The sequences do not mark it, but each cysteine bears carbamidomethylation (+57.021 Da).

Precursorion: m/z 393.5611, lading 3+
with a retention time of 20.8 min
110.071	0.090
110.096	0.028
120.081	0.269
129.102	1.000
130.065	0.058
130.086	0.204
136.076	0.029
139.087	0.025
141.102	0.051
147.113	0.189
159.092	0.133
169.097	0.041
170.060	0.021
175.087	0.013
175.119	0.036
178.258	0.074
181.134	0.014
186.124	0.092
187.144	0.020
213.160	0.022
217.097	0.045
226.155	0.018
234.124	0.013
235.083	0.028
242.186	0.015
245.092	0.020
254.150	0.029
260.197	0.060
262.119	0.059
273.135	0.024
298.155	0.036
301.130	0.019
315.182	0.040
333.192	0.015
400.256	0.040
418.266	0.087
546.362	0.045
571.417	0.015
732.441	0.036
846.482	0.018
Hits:
  GKFNWKGTIK | 99%
PTMs: none
Error: +0.6 ppm
Matched intensity: 78%
Backbone bonds with an ion: 7 of 9
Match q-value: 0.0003
Source protein: Cell growth-regulating nucleolar protein (LYAR, Q9NX58)
Organism: Homo sapiens
Measured neutral mass: 1177.661 Da
Order not shown by the fragments: G1-K2, G7-T8
Peak assignments: [(120.081, "Imm-F"), (129.102, "y1-H2O"), (130.086, "y1-NH3"), (147.113, "y1"), (159.092, "Imm-W"), (169.097, "b2-NH3"), (186.124, "b2"), (234.124, "int(FN-CO)"), (242.186, "y2-H2O"), (260.197, "y2"), (262.119, "int(FN)"), (273.135, "int(NW-CO)"), (301.130, "int(NW)"), (315.182, "b3-H2O"), (333.192, "b3"), (400.256, "y4-H2O"), (418.266, "y4"), (546.362, "y5"), (732.441, "y6"), (846.482, "y7")]

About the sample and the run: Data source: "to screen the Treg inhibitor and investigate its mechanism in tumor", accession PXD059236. Material from Homo sapiens was analysed. Sample conditions: strain: HEK293T expressing RUNX1-Clu-Myc; genotype: overexpression of RUNX1-Clu-Myc; treatment: MG132 then Lanatoside C; dose: MG132 5 µM; time: MG132 1 h, then Lanatoside C 6 h. Cleaved with trypsin. Run on Orbitrap Fusion Lumos, fragmented with HCD.